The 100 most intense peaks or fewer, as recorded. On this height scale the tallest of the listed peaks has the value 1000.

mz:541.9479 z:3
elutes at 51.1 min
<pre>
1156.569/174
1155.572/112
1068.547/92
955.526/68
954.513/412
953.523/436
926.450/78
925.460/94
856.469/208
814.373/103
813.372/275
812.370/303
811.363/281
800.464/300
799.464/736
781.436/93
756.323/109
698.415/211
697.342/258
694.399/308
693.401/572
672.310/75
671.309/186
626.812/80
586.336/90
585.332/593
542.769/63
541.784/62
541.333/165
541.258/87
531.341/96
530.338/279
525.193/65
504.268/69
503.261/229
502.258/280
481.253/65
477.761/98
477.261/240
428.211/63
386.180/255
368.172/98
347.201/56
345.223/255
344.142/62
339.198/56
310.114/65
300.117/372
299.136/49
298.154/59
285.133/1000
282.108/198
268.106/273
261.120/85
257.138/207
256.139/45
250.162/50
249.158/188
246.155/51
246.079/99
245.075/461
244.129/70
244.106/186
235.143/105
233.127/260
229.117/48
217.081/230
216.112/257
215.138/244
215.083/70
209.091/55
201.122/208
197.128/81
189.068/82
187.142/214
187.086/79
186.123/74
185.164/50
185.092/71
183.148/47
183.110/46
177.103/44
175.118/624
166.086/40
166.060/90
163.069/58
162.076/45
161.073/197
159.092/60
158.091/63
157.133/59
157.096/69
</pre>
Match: GWKPSDPYYK[Carbamidomethyl]VAR
Confidence in the match: very likely
PTMs: carbamidomethylation on K10; Precursor mass error: +0.8 ppm; Explained intensity: 31%; Order not shown by the fragments: G1-W2
Peak labels: 175.12 y(1); 246.16 y(2); 345.22 y(3); 530.34 y(4); 693.40 y(5); 347.20 y(5)²⁺; 856.47 y(6); 953.52 y(7); 477.26 y(7)²⁺; 1068.55 y(8); 1155.57 y(9); 626.81 y(10)²⁺; 244.11 b(2); 671.31 b(6); 158.09 y(1)-NH3; 216.11 a(2); 282.11 int PSD-H2O; 300.12 int PSD; 428.21 int KPSD; 159.09 imm W; 477.76 y(7)²⁺ M+1; 531.34 y(4) M+1; 672.31 b(6) M+1; 694.40 y(5) M+1

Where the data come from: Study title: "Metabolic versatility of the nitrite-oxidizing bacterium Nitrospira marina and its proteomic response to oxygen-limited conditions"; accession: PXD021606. The sample under study is from Nitrospira marina Nb-295. Recorded for this sample: strain: Nb-295; material: cells. Cleavage enzyme: trypsin. Instrument | Q Exactive.